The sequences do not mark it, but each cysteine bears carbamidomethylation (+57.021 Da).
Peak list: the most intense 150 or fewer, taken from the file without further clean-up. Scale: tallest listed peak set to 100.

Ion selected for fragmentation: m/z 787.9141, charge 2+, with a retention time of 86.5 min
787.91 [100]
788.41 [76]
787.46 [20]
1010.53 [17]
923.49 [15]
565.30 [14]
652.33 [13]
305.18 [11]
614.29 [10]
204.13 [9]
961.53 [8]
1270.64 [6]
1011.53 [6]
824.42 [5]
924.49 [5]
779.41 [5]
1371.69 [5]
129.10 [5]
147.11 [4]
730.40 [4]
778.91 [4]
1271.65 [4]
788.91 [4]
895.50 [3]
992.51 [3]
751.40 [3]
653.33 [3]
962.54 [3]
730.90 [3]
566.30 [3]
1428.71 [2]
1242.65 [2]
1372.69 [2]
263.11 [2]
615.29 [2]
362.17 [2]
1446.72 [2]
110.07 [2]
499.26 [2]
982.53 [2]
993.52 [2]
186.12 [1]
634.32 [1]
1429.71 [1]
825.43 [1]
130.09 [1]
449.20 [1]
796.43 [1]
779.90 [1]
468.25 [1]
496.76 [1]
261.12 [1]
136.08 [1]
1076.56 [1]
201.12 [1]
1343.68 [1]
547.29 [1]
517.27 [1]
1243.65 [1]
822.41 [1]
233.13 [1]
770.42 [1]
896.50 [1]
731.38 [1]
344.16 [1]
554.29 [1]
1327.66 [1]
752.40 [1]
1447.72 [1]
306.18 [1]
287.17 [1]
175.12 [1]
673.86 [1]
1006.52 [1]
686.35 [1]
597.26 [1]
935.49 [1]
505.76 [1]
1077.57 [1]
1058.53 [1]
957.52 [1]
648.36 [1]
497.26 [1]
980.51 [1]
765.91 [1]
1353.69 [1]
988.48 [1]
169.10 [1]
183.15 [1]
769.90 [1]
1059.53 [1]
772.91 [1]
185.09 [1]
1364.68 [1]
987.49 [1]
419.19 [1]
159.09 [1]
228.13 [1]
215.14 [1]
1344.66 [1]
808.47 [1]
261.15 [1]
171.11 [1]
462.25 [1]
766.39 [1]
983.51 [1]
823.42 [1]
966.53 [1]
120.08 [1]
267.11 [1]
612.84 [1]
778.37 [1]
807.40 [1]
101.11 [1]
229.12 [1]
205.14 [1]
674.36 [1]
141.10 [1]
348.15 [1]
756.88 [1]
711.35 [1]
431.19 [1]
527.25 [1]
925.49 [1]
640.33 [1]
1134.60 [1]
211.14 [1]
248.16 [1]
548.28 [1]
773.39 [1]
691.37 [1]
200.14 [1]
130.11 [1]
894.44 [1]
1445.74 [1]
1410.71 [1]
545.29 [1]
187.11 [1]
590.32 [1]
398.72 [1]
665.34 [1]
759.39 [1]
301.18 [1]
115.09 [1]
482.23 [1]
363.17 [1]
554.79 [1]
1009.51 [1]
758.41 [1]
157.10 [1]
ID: DLNRDPIVSPYTGK
Assignment confidence: 99%
Monoisotopic mass: 1573.8100 Da | Share of listed intensity explained: 86% | Backbone bonds with an ion: 12 of 13 | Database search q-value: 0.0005 | Residues whose order the peaks leave open: N3-R4
What each peak is: 101.11 Imm-K | 129.10 y1-18 | 130.09 y1-17 | 130.11 y1-18 iso1 | 136.08 Imm-Y | 147.11 y1 | 157.10 SP-28 internal | 183.15 PI-28 internal | 185.09 SP internal | 186.12 y2-18 | 187.11 y2-17 | 200.14 LN-28 internal | 201.12 a2 | 204.13 y2 | 205.14 y2 iso1 | 211.14 PI internal | 228.13 LN internal | 229.12 b2 | 233.13 PY-28 internal | 261.12 PY internal | 287.17 y3-18 | 305.18 y3 | 306.18 y3 iso1 | 344.16 PYT-18 internal | 348.15 SPY internal | 362.17 PYT internal | 363.17 PYT internal iso1 | 419.19 PYTG internal | 449.20 SPYT internal | 462.25 b8(2+) | 468.25 y4 | 496.76 b9-18(2+) | 497.26 b9-18(2+) iso1 | 499.26 b4 | 505.76 b9(2+) | 545.29 b10-18(2+) | 547.29 y5-18 | 554.29 b10(2+) | 554.79 b10(2+) iso1 | 565.30 y5 | 566.30 y5 iso1 | 597.26 b5-17 | 614.29 b5 | 615.29 b5 iso1 | 634.32 y6-18 | 652.33 y6 | 653.33 y6 iso1 | 665.34 y12-17(2+) | 673.86 y12(2+) | 674.36 y12(2+) iso1 | 686.35 b12(2+) | 711.35 b6 | 730.40 y13(2+) | 730.90 y13(2+) iso1 | 751.40 y7 | 752.40 y7 iso1 | 778.91 parent-18(2+) | 779.41 parent-17(2+) | 787.91 parent(2+) | 788.41 parent(2+) iso1 | 796.43 a7 | 807.40 b7-17 | 824.42 b7 | 825.43 b7 iso1 | 895.50 a8 | 896.50 a8 iso1 | 923.49 b8 | 924.49 b8 iso1 | 925.49 b8 iso2 | 961.53 y9 | 962.54 y9 iso1 | 982.53 a9 | 992.51 b9-18 | 993.52 b9-18 iso1 | 1010.53 b9 | 1011.53 b9 iso1 | 1076.56 y10 | 1077.57 y10 iso1 | 1242.65 a11 | 1243.65 a11 iso1 | 1270.64 b11 | 1271.65 b11 iso1 | 1353.69 b12-18 | 1371.69 b12 | 1372.69 b12 iso1 | 1410.71 b13-18 | 1428.71 b13 | 1429.71 b13 iso1

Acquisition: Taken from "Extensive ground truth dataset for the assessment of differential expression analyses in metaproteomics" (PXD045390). Proteolysis: trypsin. The spectra come from Orbitrap Exploris 480, and fragmentation was by HCD.